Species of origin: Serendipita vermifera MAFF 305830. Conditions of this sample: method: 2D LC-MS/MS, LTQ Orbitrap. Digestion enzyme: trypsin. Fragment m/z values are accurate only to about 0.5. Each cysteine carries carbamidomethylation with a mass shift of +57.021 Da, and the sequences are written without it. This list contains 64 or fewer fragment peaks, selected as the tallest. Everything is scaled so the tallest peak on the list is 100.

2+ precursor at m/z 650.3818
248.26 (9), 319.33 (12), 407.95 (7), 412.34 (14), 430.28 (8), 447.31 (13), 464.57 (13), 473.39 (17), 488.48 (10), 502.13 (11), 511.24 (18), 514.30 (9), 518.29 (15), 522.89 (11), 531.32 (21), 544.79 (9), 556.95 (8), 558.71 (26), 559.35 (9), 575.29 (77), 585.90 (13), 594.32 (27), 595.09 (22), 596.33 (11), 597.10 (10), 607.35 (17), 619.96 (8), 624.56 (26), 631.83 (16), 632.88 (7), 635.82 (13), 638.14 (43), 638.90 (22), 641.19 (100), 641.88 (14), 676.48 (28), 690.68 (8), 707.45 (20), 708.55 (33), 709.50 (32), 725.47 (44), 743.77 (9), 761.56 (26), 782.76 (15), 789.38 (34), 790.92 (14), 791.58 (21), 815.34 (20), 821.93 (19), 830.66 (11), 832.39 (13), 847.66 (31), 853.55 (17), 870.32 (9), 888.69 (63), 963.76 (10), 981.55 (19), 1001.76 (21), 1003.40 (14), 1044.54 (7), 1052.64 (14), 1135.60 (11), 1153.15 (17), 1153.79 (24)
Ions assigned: y2 +TK at 248.26, y3 +A at 319.33, y4 +Q at 447.31, y5 +A at 518.29, y6 +G at 575.29, y7 +T at 676.48, y8 +L at 789.38, y9 +V at 888.69, y10 +I at 1001.76, b4 at 412.34, b5 +V at 511.24, b6 +L at 624.56, b7 +T at 725.47, b9 +GA at 853.55, b10 +Q at 981.55, b11 +A at 1052.64, b12 +T at 1153.79, y4-NH3 at 430.28, b6-NH3 at 607.35, b7-H2O at 707.45, b7-NH3 at 708.55, b10-H2O at 963.76, p-H2O²⁺ at 641.19
Ranked matches:
1. ANLIVLTGAQATK [99%]
PTMs: none; Formula: C57H102N16O18; Monoisotopic mass: 1298.7558 Da; Mass error: -5.2 ppm; Cleavages seen: 10 of 12; Taxon: Serendipita vermifera; Residues the ladder does not order: A1-L3